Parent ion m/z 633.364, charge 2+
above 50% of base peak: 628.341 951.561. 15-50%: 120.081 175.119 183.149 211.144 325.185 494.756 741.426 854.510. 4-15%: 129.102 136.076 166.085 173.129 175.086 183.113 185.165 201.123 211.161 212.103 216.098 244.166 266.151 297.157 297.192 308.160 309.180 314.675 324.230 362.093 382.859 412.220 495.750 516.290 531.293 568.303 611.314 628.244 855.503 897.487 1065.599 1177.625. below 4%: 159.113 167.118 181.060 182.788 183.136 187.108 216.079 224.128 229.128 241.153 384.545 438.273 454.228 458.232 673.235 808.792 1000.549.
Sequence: VTNPILPGGIER - 99%
Elemental formula: C56H96N16O17 | Calculated monoisotopic mass: 1264.7139 Da | Explained intensity: 62% | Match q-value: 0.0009 | Species: Salpingoeca rosetta | Order not shown by the fragments: V1-T2, G8-E11
Interpreted peaks:
y_6	628.34
y_9	951.56
y_7	741.43
internal PI	211.14
internal PI-CO	183.15
y_1	175.12
internal NPI	325.19
y_8	854.51
b_2-H2O	183.11
b_2	201.12
b_3-H2O	297.16
y_10	1065.60
internal PIL	324.23
y_6-NH3	611.31
internal NP	212.10
a_2	173.13
internal TN	216.10
y_5	531.29
y_6 2+	314.68
b_4	412.22
internal NPIL	438.27
internal PGGIE	454.23

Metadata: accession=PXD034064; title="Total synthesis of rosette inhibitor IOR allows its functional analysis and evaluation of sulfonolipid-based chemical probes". Protein cleavage by trypsin.